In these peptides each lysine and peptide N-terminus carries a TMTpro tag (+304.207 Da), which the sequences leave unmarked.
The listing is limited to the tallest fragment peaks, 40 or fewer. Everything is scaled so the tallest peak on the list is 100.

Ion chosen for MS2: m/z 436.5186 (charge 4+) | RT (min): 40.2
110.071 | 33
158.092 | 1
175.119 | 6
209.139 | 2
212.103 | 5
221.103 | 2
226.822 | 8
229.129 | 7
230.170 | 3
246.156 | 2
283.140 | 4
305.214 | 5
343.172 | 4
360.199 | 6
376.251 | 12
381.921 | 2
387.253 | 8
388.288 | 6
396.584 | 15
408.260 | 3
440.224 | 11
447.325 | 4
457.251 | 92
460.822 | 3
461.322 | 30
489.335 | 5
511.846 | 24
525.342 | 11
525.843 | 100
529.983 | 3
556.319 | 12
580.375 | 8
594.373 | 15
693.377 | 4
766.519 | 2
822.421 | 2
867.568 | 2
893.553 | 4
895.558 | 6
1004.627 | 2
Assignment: ALKEHVPNAR (very high)
Chemical formula: C65[13C]14H133N19[15N]4O20
Monoisotopic mass: 1742.0448 Da
Precursor error: +0.3 ppm
Share of listed intensity explained: 78%
Cleavages seen: 9 of 9
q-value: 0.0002
Precursor neutral mass: 1742.045 Da
Order taken from the database: none
Assigned peaks:
110.071 | 33 [imm. H]
158.092 | 1 [y1-NH3]
175.119 | 6 [y1]
209.139 | 2 [unknown]
212.103 | 5 [internal PN]
221.103 | 2 [unknown]
226.822 | 8 [unknown]
229.129 | 7 [y4^2]
230.170 | 3 [unknown]
246.156 | 2 [y2]
283.140 | 4 [internal PNA]
305.214 | 5 [whole tag]
343.172 | 4 [y3-NH3]
360.199 | 6 [y3]
376.251 | 12 [b1]
381.921 | 2 [unknown]
387.253 | 8 [unknown]
388.288 | 6 [unknown]
396.584 | 15 [b5^3]
408.260 | 3 [unknown]
440.224 | 11 [y4-NH3]
447.325 | 4 [unknown]
457.251 | 92 [y4]
460.822 | 3 [unknown]
461.322 | 30 [b3^2]
489.335 | 5 [b2]
511.846 | 24 [unknown]
525.342 | 11 [unknown]
525.843 | 100 [b4^2]
529.983 | 3 [unknown]
556.319 | 12 [y5]
580.375 | 8 [unknown]
594.373 | 15 [b5^2]
693.377 | 4 [y6]
766.519 | 2 [unknown]
822.421 | 2 [y7]
867.568 | 2 [unknown]
893.553 | 4 [unknown]
895.558 | 6 [unknown]
1004.627 | 2 [unknown]

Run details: Proteolytic enzyme: trypsin. Instrument | Orbitrap Fusion Lumos.